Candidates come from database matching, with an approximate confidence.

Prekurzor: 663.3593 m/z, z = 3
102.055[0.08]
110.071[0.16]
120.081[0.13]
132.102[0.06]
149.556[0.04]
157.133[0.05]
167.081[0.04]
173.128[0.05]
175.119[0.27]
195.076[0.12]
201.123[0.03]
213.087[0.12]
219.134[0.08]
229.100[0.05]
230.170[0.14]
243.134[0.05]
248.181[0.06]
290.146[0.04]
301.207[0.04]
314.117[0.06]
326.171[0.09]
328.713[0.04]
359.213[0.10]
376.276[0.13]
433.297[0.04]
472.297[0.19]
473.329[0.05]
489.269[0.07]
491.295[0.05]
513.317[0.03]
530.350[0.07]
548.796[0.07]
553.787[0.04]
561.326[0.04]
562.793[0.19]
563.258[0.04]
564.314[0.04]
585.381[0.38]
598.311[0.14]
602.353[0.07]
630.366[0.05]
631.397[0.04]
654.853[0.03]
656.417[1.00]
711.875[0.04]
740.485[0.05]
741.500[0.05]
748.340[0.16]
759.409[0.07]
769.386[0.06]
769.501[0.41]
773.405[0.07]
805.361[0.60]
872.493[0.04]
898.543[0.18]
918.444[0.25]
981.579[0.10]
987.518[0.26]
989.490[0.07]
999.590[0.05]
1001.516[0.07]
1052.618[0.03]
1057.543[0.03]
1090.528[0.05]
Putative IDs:
1. [TMT6plex]-ELLALETALGGQC[Carbamidomethyl]LDR: 0.99
Formula: C82[13C]4H147N22[15N]O28S
Matched intensity: 57%
Bonds covered: 13 of 15
Annotation:
* 102.06 = imm. E
* 175.12 = y1
* 230.17 = whole tag
* 243.13 = int LE
* 290.15 = y2
* 359.21 = b1
* 472.30 = b2
* 563.26 = y4
* 585.38 = b3
* 656.42 = b4
* 748.34 = y6
* 769.50 = b5
* 805.36 = y7
* 898.54 = b6
* 918.44 = y8
* 981.58 = b7-18
* 989.49 = y9
* 999.59 = b7
* 1052.62 = b8-18
* 1090.53 = y10

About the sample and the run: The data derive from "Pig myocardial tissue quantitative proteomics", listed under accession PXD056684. The sample material stems from Sus scrofa domesticus. Enzyme: trypsin. Instrument: Orbitrap Fusion (fragmentation by HCD).